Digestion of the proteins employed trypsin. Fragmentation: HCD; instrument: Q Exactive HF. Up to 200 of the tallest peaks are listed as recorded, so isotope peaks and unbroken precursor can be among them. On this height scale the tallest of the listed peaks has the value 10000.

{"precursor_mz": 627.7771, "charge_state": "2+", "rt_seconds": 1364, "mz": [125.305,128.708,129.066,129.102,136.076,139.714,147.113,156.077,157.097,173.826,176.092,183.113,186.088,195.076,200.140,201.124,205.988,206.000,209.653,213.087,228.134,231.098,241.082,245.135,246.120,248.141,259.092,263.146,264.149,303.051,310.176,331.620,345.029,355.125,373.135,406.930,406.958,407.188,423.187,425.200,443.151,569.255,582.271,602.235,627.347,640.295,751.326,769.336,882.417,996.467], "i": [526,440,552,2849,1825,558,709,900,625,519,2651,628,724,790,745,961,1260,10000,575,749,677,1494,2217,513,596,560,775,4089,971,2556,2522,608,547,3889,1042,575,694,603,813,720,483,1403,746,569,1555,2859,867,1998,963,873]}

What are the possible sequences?
EENLEASGDYK - secure

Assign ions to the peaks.
147.11 -> y1; 310.18 -> y2; 425.20 -> y3; 569.26 -> y5; 640.30 -> y6; 769.34 -> y7; 882.42 -> y8; 996.47 -> y9; 259.09 -> b2; 373.14 -> b3; 129.10 -> y1-H2O; 407.19 -> y3-H2O; 751.33 -> y7-H2O; 241.08 -> b2-H2O; 355.13 -> b3-H2O; 231.10 -> a2; 136.08 -> Y immonium

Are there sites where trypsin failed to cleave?
No, none.

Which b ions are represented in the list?
b2 and b3.

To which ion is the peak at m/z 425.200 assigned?
The annotation at m/z 425.200 is y3, which stands for the last 3 residues (DYK), charge 1+.

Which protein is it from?
X-ray repair cross-complementing protein 6 (XRCC6, P12956), residues 21 to 31.